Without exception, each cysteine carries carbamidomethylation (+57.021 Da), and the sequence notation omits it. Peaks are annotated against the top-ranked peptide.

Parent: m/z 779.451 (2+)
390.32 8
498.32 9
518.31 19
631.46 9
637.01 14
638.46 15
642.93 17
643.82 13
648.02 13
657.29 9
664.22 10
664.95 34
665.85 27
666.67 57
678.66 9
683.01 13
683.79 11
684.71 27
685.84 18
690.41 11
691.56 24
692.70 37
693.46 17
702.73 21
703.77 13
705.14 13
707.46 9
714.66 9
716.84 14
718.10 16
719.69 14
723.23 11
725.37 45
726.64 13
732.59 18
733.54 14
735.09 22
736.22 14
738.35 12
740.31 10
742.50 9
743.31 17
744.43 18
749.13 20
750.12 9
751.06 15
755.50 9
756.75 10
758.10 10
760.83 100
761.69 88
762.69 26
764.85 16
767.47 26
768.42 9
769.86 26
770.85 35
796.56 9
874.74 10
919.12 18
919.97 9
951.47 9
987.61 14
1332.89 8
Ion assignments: 666.67: y12^2, 692.70: b13^2, 770.85: prec-H2O^2, 518.31: y4, 744.43: y6, 987.61: y8, 631.46: y5, 390.32: y3
Assignment: ILGSSLNELLKSQR
Assignment confidence: almost certain
Mods: none
Elemental formula: C67H120N20O22
Share of listed intensity explained: 16%
Bonds covered: 7 of 13
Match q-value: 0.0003
Protein's organism: Staphylococcus aureus

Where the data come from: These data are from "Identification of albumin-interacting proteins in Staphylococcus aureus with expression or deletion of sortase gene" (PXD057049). Sample organism: Staphylococcus aureus. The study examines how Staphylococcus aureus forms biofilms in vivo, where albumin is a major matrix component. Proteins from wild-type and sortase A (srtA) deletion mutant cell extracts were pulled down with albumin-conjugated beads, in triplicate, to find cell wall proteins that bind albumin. Conditions of this sample: genotype: wild type; treatment: albumin bait; extract: albumin pull-down. Protease used: trypsin. Spectra from LTQ Orbitrap Elite, fragmentation method CID. Low-resolution MS/MS; allow 0.5 m/z on fragment masses.